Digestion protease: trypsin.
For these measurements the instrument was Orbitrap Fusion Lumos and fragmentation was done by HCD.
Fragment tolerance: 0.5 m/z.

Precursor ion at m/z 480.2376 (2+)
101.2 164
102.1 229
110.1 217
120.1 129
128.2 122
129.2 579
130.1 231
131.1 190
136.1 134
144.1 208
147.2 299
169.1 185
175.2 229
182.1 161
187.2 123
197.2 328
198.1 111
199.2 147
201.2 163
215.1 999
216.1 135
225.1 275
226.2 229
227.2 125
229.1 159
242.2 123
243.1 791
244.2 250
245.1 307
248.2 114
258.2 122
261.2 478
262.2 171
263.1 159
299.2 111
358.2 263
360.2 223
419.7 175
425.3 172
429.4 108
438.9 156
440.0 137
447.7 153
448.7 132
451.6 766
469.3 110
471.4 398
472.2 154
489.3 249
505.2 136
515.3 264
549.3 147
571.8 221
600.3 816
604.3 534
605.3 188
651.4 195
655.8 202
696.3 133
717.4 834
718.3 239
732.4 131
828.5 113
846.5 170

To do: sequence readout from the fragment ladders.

The neutral mass is 958.461 Da for the 2+ precursor at m/z 480.2376.

y fragments, read from the C-terminus, starting with one water and one proton (19.018):
y1 147.2: +128.2 = K/Q
y2 261.2: +114.0 = N
y3 360.2: +99.0 = V
y4 489.3: +129.1 = E
y5 604.3: +115.0 = D
y6 717.4: +113.1 = L/I
y7 846.5: +129.1 = E
Beyond the last y ion, up to the whole peptide (MH+): 113.0 = perhaps L/I

From the N-terminus, the b series, with one proton (1.007) as its origin:
b2 243.1: +242.1 = a gap (could be E + L/I, or K/Q + N, in either order)
b 600.3: +357.2 = a gap (could be C(+125.05) + E, in either order)
How far from the last b ion to MH+ minus water? 341.2 = a gap (could be C(+125.05) + L/I, in either order)

What the steps support is <113.0>ELDEVN(K/Q); they leave the rest open. Each L may be isoleucine.

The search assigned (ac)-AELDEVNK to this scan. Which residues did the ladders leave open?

113.0 Da is (ac)-A, whose residues add up to 113.048.
Total: 958.461 Da calculated, 958.461 Da from the precursor.

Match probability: 0.90
Fragment ions: 129.2 y1-H2O, 147.2 y1, 215.1 a2, 225.1 b2-H2O, 243.1 b2, 245.1 y4++, 261.2 y2, 360.2 y3, 471.4 parent-H2O++, 489.3 y4, 600.3 b5, 604.3 y5, 605.3 y5 isotope, 717.4 y6, 718.3 y6 isotope, 828.5 y7-H2O, 846.5 y7